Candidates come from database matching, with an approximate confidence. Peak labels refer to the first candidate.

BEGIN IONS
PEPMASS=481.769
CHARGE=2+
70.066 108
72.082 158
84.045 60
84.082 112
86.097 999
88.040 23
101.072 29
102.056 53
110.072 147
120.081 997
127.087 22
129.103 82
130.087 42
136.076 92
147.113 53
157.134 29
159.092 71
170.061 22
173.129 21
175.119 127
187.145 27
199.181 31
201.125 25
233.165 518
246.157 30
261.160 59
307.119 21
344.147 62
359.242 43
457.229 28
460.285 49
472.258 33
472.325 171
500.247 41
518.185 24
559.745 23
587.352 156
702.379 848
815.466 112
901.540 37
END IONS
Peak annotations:
y1 +R 175.119
y2 +A 246.157
y3 +I 359.242
y4 +L 472.325
y5 +D 587.352
y6 +D 702.379
y7 +I 815.466
b2 +FI 261.160
a2 233.165
internal-IDD 344.147
internal-IDDL 457.229
imm. L/I 86.097
imm. D 88.040
imm. F 120.081
Best candidate: FIDDLIAR
Confidence: 99%
Modifications: none; Intensity explained: 75%; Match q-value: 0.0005; Observed mass: 961.523 Da

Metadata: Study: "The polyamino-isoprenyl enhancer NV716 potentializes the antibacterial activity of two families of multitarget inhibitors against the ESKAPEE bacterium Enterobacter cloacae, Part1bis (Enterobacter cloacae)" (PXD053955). This one is from Enterobacter cloacae. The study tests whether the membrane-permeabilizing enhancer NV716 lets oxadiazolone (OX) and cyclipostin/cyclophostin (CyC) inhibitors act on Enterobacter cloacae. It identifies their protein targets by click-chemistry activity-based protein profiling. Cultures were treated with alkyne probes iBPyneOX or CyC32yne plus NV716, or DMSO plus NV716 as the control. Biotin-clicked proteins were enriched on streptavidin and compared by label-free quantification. Recorded for this sample: strain: ATCC 23355; material: cell lysate; extract: streptavidin enrichment of click-labelled proteins. Digestion was done with trypsin. MS/MS acquired on Q Exactive Plus. Multiply charged fragments may be listed at their singly charged m/z, since the data were charge-deconvoluted.